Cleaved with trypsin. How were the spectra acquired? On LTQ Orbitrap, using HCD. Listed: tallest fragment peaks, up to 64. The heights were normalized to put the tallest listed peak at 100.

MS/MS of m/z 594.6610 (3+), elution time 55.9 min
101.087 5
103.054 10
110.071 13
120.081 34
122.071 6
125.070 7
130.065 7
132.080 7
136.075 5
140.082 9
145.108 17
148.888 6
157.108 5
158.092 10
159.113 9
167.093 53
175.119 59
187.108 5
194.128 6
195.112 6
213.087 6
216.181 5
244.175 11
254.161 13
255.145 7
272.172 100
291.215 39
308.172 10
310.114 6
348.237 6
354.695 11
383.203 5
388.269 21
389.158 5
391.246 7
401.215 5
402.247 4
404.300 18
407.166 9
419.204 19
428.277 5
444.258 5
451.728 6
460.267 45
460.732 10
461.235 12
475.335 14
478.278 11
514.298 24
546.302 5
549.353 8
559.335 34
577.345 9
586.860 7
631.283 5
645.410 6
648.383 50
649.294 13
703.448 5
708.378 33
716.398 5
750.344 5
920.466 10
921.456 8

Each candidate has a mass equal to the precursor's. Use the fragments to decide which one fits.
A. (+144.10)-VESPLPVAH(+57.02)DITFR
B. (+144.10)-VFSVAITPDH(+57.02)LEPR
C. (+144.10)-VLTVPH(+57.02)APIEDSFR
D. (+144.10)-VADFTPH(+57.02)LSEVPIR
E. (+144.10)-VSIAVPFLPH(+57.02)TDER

B: (+144.10)-VFSVAITPDH(+57.02)LEPR.

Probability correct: 0.90
Peak labels:
ion	m/z
imm. H	110.071
imm. F	120.081
intact tag	145.108
y_1-H2O	157.108
y_1-NH3	158.092
int(SV-CO)	159.113
y_1	175.119
int(SV)	187.108
int(PD)	213.087
a_1	216.181
b_1	244.175
y_2-H2O	254.161
y_2-NH3	255.145
y_2	272.172
int(H(+57.02)L)	308.172
int(DH(+57.02))	310.114
y_5 2+	354.695
y_3-H2O	383.203
b_2	391.246
y_3	401.215
int(PDH(+57.02))	407.166
y_7-H2O 2+	451.728
b_3-H2O	460.267
y_7 2+	460.732
b_3	478.278
y_4	514.298
a_4	549.353
b_4-H2O	559.335
b_4	577.345
b_5	648.383
int(PDH(+57.02)LE)	649.294
y_5	708.378
y_7	920.466